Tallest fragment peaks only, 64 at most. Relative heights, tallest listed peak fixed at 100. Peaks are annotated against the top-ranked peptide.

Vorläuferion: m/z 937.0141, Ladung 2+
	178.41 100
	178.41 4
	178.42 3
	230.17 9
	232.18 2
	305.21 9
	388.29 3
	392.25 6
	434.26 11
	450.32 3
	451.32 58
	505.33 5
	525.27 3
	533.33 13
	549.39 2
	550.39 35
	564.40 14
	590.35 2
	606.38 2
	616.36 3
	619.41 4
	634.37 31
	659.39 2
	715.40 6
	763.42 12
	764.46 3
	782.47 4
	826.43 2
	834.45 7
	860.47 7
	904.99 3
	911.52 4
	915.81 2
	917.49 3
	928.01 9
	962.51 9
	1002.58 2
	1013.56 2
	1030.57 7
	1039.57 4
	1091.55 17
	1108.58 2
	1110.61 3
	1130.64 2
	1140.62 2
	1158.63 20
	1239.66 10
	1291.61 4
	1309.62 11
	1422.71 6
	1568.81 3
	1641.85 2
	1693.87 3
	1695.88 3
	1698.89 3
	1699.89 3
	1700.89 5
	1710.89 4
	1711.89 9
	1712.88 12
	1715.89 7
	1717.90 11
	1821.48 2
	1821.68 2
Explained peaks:
y1	451.32
y2	564.40
y3	782.47
y4	911.52
y5	1039.57
y6	1110.61
y7	1239.66
b1	392.25
b2	505.33
b3	634.37
b4	763.42
b5	834.45
b6	962.51
b7	1091.55
b8	1309.62
b9	1422.71
y3-H2O	764.46
b3-H2O	616.36
b8-H2O	1291.61
a3	606.38
p-H2O++	928.01
whole tag	305.21
Top hit: [+304.2071]-SLEEAQEW[+31.9898]LK[+304.2071] [strong]
Elemental formula: C71[13C]14H135N15[15N]4O27 | Mass error: +0.6 ppm | Explained intensity: 41% | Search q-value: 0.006 | From protein: Ethylmalonyl-CoA decarboxylase (ECHDC1, Q9NTX5) | Position in protein: 241-250 | Observed mass: 1872.014 Da | Order not shown by the fragments: none

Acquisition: The sample was sourced from Homo sapiens. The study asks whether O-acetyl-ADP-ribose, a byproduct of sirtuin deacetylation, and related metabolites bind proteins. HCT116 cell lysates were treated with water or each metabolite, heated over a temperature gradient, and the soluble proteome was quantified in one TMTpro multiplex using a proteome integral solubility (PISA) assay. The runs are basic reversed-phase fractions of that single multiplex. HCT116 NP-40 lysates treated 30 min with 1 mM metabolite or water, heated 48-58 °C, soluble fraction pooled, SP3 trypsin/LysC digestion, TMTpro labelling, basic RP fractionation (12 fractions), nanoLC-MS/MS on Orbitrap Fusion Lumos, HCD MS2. Recorded for this sample: strain: HCT116; material: cell lysate; extract: soluble fraction after 48-58 °C heat gradient; multiplexed treatments: water control, O-acetyl-ADP-ribose, ADP-ribose, nicotinamide, NAD, AMP (1 mM each). Protease: trypsin. Data were collected with HCD fragmentation on Orbitrap Fusion Lumos.